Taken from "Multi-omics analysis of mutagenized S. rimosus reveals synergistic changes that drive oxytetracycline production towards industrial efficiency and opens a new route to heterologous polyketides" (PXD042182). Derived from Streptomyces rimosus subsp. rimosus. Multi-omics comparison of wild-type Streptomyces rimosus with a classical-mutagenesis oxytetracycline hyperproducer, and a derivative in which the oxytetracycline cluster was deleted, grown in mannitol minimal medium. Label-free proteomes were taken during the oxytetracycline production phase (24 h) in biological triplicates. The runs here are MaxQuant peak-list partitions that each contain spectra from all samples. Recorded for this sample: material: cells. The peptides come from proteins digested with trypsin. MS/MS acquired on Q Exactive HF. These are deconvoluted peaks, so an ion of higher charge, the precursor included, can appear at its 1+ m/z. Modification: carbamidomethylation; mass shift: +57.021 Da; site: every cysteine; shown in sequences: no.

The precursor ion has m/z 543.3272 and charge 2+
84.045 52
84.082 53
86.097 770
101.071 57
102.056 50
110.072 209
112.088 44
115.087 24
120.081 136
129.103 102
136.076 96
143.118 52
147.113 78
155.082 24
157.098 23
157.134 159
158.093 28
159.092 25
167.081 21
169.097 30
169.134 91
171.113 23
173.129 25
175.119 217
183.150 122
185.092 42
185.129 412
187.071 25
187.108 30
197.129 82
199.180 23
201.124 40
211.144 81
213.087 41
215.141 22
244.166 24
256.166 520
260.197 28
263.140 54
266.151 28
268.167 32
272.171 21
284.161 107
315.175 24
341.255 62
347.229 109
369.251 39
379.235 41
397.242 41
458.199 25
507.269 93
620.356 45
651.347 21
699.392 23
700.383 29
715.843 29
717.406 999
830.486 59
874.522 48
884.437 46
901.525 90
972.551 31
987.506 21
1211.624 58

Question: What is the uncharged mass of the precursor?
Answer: Neutral mass: 1084.640 Da; formula: (m/z − 1.00728) × 2.

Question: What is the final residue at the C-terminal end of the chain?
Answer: It is arginine (R).

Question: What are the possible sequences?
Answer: LAALPLGFAGR - secure

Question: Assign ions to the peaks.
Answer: immonium L/I (86.097), immonium R-NH3 (112.088), immonium F (120.081), LG-CO internal (143.118), a_2 (157.134), y_1-NH3 (158.093), LG internal (171.113), y_1 (175.119), LP-CO internal (183.150), b_2 (185.129), LP internal (211.144), b_3 (256.166), PLG internal (268.167), a_4 (341.255), b_4 (369.251), y_5 (507.269), y_6 (620.356), y_7-NH3 (700.383), y_7 (717.406), y_8 (830.486), y_9 (901.525)

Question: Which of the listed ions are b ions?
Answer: b2, b3 and b4.